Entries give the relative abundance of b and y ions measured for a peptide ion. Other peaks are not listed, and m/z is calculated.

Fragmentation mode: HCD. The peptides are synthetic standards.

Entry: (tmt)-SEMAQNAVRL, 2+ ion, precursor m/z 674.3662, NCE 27
132.1019 19 y1+
288.2030 23 y2+
317.2022 42 b1+
387.2714 16 y3+
446.2448 100 b2+
572.3515 19 y5+
577.2853 28 b3+
648.3224 37 b4+
771.4471 32 y7+
776.3810 44 b5+
890.4240 28 b6+
902.4877 70 y8+
961.4611 61 b7+
1031.5303 32 y9+
1060.5294 35 b8+

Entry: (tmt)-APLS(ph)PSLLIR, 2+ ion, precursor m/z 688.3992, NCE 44
175.1190 78 y1+
288.2030 14 y2+
301.2073 100 b1+
398.2601 12 b2+
401.2871 15 y3+
511.3441 13 b3+
514.3712 8 y4+
601.4032 5 y5+
698.4559 52 y6+

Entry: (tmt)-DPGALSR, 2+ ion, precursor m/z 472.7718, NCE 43
175.1190 25 y1+
262.1510 4 y2+
345.1971 48 b1+
375.2350 2 y3+
499.2714 15 b3+
503.2936 4 y5+
570.3085 36 b4+
600.3464 100 y6+
683.3926 6 b5+

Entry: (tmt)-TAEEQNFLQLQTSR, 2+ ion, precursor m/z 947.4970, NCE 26
175.1190 42 y1+
262.1510 21 y2+
331.2179 84 b1+
363.1987 37 y3+
402.2550 56 b2+
491.2572 41 y4+
531.2976 100 b3+
604.3413 46 y5+
660.3402 83 b4+
732.3999 45 y6+
788.3987 41 b5+
845.4839 32 y7+
902.4417 40 b6+
992.5524 21 y8+
1049.5101 37 b7+
1106.5953 26 y9+
1162.5941 34 b8+
1234.6538 32 y10+
1290.6527 31 b9+
1363.6964 32 y11+
1403.7368 19 b10+
1492.7390 20 y12+
1531.7954 12 b11+
1563.7761 31 y13+
1632.8430 4 b12+
1719.8751 7 b13+

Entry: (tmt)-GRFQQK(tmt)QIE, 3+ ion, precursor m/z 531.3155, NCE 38
148.0604 7 y1+
222.1500 7 b2++
261.1445 6 y2+
295.6842 4 b3++
359.7135 3 b4++
389.2031 1 y3+
423.7428 2 b5++
590.3612 8 b3+
602.3718 4 b6++
653.3774 4 y8++
666.4011 4 b7++
718.4198 100 b4+
746.4610 7 y4+
846.4783 4 b5+
874.5195 4 y5+

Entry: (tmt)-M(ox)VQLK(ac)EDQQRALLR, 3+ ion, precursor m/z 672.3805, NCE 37
175.1190 81 y1+
288.2030 10 y2+
377.2056 8 b1+
378.7456 4 y6++
401.2871 8 y3+
442.7749 100 y7++
472.3242 17 y4+
476.2740 6 b2+
500.2883 19 y8++
564.8096 3 y9++
604.3326 10 b3+
649.8624 4 y10++
706.4044 7 y11++
717.4167 7 b4+
770.4337 8 y12++
807.9272 3 b11++
819.9680 21 y13++
884.5425 8 y7+

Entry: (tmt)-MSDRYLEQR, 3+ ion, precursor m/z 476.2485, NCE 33
175.1190 32 y1+
273.1557 2 y4++
303.1775 88 y2+
354.6874 2 y5++
360.1890 41 b4++
361.2107 8 b1+
432.2201 28 y3+
432.7379 86 y6++
441.7207 11 b5++
448.2427 7 b2+
490.2514 2 y7++
498.2627 32 b6++
533.7675 8 y8++
545.3042 23 y4+
562.7840 100 b7++
563.2697 90 b3+
626.8133 23 b8++
708.3675 17 y5+

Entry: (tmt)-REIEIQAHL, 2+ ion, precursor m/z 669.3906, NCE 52
269.1608 56 y2+
340.1979 4 y3+
379.2239 100 b4++
386.2713 41 b1+
435.7660 8 b5++
499.7953 7 b6++
515.3139 25 b2+
628.3979 16 b3+
757.4406 95 b4+
870.5247 28 b5+
998.5832 15 b6+

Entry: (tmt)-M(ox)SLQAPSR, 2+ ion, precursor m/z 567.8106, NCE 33
175.1190 100 y1+
359.2037 33 y3+
671.3835 67 y6+
705.3802 33 b4+
758.4155 67 y7+
776.4174 67 b5+

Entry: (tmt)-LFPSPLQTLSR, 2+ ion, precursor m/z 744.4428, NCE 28
175.1190 11 y1+
262.1510 2 y2+
343.2543 79 b1+
375.2350 2 y3+
476.2827 2 y4+
490.3227 100 b2+
499.7851 2 y9++
573.3193 8 y10++
604.3413 2 y5+
674.4075 12 b4+
814.4781 8 y7+
884.5443 4 b6+
998.5629 71 y9+
1012.6029 5 b7+
1145.6313 43 y10+
1226.7346 2 b9+
1313.7666 5 b10+

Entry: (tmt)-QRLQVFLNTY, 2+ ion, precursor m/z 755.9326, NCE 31
182.0812 4 y1+
283.1288 11 y2+
397.1718 2 y3+
427.7741 7 b5++
501.3083 25 b6++
514.3299 2 b2+
557.8503 25 b7++
614.8718 60 b8++
665.3956 30 b9++
755.4725 100 b4+
854.5410 9 b5+
1001.6094 18 b6+
1114.6935 18 b7+
1153.6365 4 y9+
1228.7363 12 b8+

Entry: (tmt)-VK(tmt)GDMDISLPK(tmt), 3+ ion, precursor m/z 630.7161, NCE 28
237.1679 10 y2++
293.7099 1 y3++
329.2386 3 b1+
343.7519 3 b2++
372.2626 2 b3++
376.2757 6 y1+
429.7761 70 b4++
473.3285 87 y2+
495.2964 6 b5++
552.8098 100 b6++
586.4125 9 y3+
609.3519 41 b7++
652.8679 54 b8++
673.4446 21 y4+
709.4099 46 b9++
781.4548 5 y10++
786.5287 20 y5+
901.5556 2 y6+
1032.5961 11 y7+
1104.6123 1 b6+
1304.7284 1 b8+
1417.8125 2 b9+

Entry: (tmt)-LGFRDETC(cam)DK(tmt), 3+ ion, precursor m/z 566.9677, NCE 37
326.1703 8 y3++
343.2543 22 b1+
352.2263 13 b4++
376.2757 100 y1+
400.2757 18 b2+
409.7397 43 b5++
474.2610 27 b6++
491.3027 53 y2+
524.7849 3 b7++
547.3442 26 b3+
604.8002 5 b8++
651.3333 55 y3+
662.3137 84 b9++
678.8244 33 y9++
752.3810 44 y4+
818.4722 5 b5+
881.4236 18 y5+
996.4506 15 y6+
1323.6201 8 b9+

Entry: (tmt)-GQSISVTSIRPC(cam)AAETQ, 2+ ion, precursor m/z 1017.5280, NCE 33
147.0764 15 y1+
248.1241 22 y2+
287.1917 36 b1+
415.2502 57 b2+
448.2038 3 y4+
502.2823 67 b3+
615.3663 66 b4+
629.8694 36 b10++
702.3984 49 b5+
758.4112 6 b12++
776.3243 38 y7+
793.9297 11 b13++
801.4668 39 b6+
829.4483 18 b14++
893.9696 100 b15++
902.5145 24 b7+
932.4254 25 y8+
944.4934 56 b16++
989.5465 21 b8+
1045.5095 8 y9+
1102.6306 18 b9+
1132.5415 20 y10+
1233.5892 34 y11+
1258.7317 16 b10+
1332.6576 19 y12+
1419.6897 51 y13+
1532.7737 13 y14+
1619.8058 17 y15+
1747.8644 3 y16+